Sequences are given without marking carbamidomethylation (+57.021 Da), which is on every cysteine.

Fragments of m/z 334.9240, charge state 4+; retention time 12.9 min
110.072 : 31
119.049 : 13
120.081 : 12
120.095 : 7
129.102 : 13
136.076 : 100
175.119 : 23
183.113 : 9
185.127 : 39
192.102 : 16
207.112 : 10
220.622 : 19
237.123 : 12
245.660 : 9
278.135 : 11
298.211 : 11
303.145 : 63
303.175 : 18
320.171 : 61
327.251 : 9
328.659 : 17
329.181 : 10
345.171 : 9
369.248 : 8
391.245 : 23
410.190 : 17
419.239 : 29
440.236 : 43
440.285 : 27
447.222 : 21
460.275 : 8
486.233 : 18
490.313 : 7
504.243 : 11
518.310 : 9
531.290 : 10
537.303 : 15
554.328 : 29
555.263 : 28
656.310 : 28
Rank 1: YRVVYTDHQR (high, 99%)
Molecular formula: C59H89N19O17 | Monoisotopic mass: 1335.6684 Da | Precursor error: -1.1 ppm | Matched intensity: 62% | Precursor neutral mass: 1335.667 Da | Order taken from the database: Y1-R2
Identified fragments:
m/z 136.076: Imm-Y
m/z 303.145: b2-17
m/z 320.171: b2
m/z 440.236: y3
m/z 110.072: Imm-H
m/z 419.239: b3
m/z 555.263: y4
m/z 656.310: y5
m/z 175.119: y1
m/z 391.245: a3
m/z 220.622: y3^2
m/z 303.175: y2
m/z 328.659: y5^2
m/z 410.190: y6^2
m/z 278.135: y4^2
m/z 518.310: b4
m/z 490.313: a4

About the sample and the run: The sample analysed here came from Homo sapiens. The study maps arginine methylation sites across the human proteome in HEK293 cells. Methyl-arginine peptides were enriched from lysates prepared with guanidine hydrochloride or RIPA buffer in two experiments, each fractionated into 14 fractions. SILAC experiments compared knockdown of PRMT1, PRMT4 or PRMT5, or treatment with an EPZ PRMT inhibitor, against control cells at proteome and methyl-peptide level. Sample conditions: strain: HEK293; material: cells; extract: total proteome; method: SILAC labelling; fraction: 13. Enzymatic digestion was performed using trypsin. Fragmentation technique: HCD.